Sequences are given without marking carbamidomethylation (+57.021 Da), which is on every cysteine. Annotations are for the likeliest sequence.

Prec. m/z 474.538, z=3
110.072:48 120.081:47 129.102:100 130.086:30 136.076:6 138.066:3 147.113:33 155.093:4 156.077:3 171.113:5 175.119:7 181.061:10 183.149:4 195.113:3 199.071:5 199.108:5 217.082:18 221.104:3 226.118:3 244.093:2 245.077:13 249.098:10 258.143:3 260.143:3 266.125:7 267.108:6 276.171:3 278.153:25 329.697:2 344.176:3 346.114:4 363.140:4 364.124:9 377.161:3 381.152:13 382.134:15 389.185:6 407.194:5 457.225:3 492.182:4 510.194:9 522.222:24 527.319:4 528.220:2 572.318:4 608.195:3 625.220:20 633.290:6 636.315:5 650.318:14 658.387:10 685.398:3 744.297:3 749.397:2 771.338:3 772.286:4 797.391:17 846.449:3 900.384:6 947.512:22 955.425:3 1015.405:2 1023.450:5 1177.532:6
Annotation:
y1-H2O+	129.102
Imm-H	110.072
Imm-F	120.081
y1+	147.113
y1-NH3+	130.086
y2+	278.153
y4+	522.222
b5+	625.220
a2+	217.082
y6+	797.391
b3+	382.134
y5+	650.318
int(HQD)	381.152
b2+	245.077
int(EH-H2O)	249.098
b4+	510.194
b3-H2O+	364.124
int(HQ)	266.125
y3-H2O+	389.185
y9+	1177.532
int(EH)	267.108
y5-NH3+	633.290
b7+	900.384
y3+	407.194
y8-NH3+	1023.450
b4-H2O+	492.182
b6+	772.286
b5-NH3+	608.195
y2-H2O+	260.143
a6+	744.297
int(FK)	276.171
int(QD)	244.093
int(HQDF)	528.220
b8+	1015.405
Ranked matches:
#1 DEHQDFKDEMK (prob. 99%)
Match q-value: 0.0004 | Observed mass: 1420.592 Da | Residues whose order the peaks leave open: D1-E2

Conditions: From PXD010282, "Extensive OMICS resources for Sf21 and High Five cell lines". Organisms in this study: Spodoptera frugiperda and Trichoplusia ni. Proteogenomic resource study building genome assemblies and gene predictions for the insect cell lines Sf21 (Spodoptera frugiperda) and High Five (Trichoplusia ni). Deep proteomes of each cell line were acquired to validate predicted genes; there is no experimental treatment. Sample conditions: strain: Sf21; material: cells; extract: tryptic peptides, high pH reversed-phase prefractionated; method: MaxQuant Andromeda peak list, HCD FTMS. Enzymatic digestion was performed using trypsin. The peak lists were processed by MaxQuant, which moves fragments of known charge to their 1+ m/z.